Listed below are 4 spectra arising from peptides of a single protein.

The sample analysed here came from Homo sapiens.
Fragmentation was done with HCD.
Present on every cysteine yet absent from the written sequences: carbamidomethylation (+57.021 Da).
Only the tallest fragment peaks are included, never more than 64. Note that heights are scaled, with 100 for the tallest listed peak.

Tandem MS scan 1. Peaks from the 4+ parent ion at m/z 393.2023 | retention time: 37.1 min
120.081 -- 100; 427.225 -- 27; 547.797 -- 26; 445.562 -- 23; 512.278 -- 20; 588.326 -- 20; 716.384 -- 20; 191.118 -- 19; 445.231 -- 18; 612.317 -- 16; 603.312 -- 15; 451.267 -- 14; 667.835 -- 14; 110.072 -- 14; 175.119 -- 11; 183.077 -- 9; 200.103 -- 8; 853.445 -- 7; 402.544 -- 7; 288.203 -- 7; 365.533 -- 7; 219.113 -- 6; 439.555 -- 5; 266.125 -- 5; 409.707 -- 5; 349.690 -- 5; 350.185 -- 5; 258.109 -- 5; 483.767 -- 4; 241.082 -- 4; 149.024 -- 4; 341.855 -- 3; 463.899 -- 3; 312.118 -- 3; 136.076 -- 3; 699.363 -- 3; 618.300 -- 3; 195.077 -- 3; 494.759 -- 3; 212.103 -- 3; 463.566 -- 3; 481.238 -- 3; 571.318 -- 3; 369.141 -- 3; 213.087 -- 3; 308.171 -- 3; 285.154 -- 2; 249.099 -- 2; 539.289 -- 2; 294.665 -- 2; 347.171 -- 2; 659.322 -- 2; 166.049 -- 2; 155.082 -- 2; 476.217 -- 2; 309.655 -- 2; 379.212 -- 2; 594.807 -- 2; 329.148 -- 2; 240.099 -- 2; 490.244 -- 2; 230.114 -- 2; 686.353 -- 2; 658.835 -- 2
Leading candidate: FAQEAGLHQHYIR
ID confidence: 0.99
Annotated peaks:
175.119  y1
288.203  y2
451.267  y3
588.326  y4
294.665  y4^2
716.384  y5
853.445  y6
427.225  y6^2
285.154  y6^3
483.767  y7^2
512.278  y8^2
341.855  y8^3
547.797  y9^2
365.533  y9^3
612.317  y10^2
219.113  b2
347.171  b3
476.217  b4
699.363  y5-NH3
350.185  y5-NH3^2
539.289  y9-NH3^2
603.312  y10-H2O^2
667.835  y11-NH3^2
191.118  a2
200.103  int AQ
230.114  int QE-CO
240.099  int QE-H2O
258.109  int QE
266.125  int HQ
308.171  int GLH
329.148  int AQE
379.212  int LHQ
110.072  imm(H)
120.081  imm(F)
136.076  imm(Y)

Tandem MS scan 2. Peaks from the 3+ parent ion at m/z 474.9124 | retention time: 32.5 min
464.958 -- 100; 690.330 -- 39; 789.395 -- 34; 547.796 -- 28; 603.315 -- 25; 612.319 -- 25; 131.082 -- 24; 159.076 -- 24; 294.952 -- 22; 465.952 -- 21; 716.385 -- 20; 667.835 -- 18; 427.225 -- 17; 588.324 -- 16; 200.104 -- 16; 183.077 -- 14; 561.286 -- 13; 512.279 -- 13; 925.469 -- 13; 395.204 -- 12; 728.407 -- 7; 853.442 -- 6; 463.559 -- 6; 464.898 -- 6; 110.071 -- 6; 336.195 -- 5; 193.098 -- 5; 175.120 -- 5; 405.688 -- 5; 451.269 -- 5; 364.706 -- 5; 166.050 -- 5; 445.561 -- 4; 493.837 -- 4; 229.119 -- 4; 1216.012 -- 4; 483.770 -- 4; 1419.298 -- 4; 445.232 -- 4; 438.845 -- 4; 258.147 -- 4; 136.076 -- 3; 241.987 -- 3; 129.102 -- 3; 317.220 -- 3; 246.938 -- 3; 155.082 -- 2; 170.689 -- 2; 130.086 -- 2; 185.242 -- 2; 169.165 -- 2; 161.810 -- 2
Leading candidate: AQEAGLHQHYIR
ID confidence: 0.99
Annotated peaks:
175.120  y1
451.269  y3
588.324  y4
716.385  y5
853.442  y6
427.225  y6^2
483.770  y7^2
512.279  y8^2
547.796  y9^2
612.319  y10^2
200.104  b2
603.315  y10-H2O^2
667.835  y11-NH3^2
183.077  b2-NH3
690.330  b7-NH3
110.071  imm(H)
136.076  imm(Y)

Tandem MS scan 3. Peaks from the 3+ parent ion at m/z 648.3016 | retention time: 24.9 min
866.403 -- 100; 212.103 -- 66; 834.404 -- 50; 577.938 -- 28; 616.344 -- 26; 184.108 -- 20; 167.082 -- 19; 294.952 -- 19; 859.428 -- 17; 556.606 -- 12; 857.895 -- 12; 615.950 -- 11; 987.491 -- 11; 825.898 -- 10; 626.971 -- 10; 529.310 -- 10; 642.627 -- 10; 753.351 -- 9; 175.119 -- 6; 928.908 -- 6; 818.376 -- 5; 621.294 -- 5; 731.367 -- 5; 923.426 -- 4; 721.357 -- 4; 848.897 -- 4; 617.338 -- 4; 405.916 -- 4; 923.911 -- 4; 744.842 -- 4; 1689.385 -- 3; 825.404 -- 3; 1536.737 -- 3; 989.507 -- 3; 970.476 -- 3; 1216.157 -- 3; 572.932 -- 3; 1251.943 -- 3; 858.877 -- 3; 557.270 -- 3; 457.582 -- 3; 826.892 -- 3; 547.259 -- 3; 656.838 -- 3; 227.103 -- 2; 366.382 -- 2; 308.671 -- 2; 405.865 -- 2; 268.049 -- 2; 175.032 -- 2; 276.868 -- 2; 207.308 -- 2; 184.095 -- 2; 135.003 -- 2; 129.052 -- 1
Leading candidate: PNPEENM(+15.99)KQQDSPKER
ID confidence: 0.99
Annotated peaks:
175.119  y1
529.310  y4
616.344  y5
308.671  y5^2
731.367  y6
859.428  y7
987.491  y8
753.351  y12^2
866.403  y14^2
577.938  y14^3
923.426  y15^2
615.950  y15^3
212.103  b2
721.357  y12-CH4SO^2
744.842  y12-NH3^2
834.404  y14-CH4SO^2
857.895  y14-NH3^2
184.108  a2
626.971  parent-CH4SO^3
642.627  parent-NH3^3
227.103  int PE

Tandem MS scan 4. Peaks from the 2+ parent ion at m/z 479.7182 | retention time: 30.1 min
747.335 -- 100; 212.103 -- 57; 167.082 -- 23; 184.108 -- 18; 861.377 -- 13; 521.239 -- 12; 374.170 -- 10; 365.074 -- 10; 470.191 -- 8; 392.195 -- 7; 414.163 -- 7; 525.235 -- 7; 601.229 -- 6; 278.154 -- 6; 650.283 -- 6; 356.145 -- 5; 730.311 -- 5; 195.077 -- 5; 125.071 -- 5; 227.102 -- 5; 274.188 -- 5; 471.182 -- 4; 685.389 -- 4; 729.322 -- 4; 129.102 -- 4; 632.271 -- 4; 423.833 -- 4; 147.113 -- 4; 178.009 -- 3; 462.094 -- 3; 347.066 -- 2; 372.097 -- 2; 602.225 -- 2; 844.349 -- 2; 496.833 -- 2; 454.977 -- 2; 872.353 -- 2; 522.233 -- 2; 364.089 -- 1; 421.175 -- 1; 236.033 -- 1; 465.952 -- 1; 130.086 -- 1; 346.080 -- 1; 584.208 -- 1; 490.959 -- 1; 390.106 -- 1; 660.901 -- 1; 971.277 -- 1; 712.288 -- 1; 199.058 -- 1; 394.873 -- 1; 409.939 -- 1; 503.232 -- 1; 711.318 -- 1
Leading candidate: PNPEENMK
ID confidence: 0.99
Annotated peaks:
147.113  y1
278.154  y2
392.195  y3
521.239  y4
650.283  y5
747.335  y6
374.170  y6^2
861.377  y7
212.103  b2
129.102  y1-H2O
130.086  y1-NH3
503.232  y4-H2O
632.271  y5-H2O
729.322  y6-H2O
730.311  y6-NH3
844.349  y7-NH3
195.077  b2-NH3
421.175  b4-NH3
184.108  a2
227.102  int PE
356.145  int PEE
470.191  int NPEE
601.229  int PEENM

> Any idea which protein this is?
Zinc finger protein 576 (ZNF576, Q9H609).

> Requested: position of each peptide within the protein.
PNPEENMK (4-11), PNPEENMKQQDSPKER (4-19), FAQEAGLHQHYIR (152-164), AQEAGLHQHYIR (153-164).

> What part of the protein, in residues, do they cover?
29 of 170 residues; coverage 17%.